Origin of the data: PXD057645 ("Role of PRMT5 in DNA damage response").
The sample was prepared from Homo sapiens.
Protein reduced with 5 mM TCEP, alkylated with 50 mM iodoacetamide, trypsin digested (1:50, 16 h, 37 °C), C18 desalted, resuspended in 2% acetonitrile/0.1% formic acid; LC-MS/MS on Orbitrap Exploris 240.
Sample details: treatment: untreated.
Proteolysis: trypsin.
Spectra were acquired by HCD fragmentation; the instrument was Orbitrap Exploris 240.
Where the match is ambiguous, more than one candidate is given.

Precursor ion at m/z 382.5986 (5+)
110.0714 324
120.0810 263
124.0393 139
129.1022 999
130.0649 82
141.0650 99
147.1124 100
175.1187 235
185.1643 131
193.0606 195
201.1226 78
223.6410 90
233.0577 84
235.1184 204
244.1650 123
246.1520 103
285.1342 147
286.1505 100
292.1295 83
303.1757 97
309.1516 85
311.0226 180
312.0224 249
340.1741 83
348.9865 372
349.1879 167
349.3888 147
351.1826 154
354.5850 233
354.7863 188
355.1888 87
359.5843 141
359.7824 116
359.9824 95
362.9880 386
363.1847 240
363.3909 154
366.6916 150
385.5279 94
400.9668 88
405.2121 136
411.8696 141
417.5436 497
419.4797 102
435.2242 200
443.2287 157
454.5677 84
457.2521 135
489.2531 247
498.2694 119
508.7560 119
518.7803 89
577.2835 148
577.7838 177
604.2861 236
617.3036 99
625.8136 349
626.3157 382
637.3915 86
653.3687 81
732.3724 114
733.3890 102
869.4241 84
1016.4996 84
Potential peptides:
#1 NGM(+15.99)VLKPHFHKDWQR, probability 0.99
Modified residues: oxidation on M3; Elemental formula: C86H129N27O21S; Calculated monoisotopic mass: 1907.9577 Da; Precursor mass error: -0.6 ppm; Backbone bonds with an ion: 9 of 14; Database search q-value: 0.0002; From protein: Large ribosomal subunit protein eL13 (RPL13, P26373); Position in protein: 6-20; Species: Homo sapiens; Order not shown by the fragments: N1-K6
Peak annotations: {"110.0714": "immonium H", "120.0810": "immonium F", "175.1187": "y1", "286.1505": "y2-17", "303.1757": "y2", "366.6916": "y5^2+", "417.5436": "y9^3+", "435.2242": "y6^2+", "489.2531": "y3", "508.7560": "y7^2+", "577.2835": "y8^2+", "577.7838": "y8^2+ iso1", "604.2861": "y4", "617.3036": "y9-17^2+", "625.8136": "y9^2+", "626.3157": "y9^2+ iso1", "732.3724": "y5", "869.4241": "y6", "1016.4996": "y7"}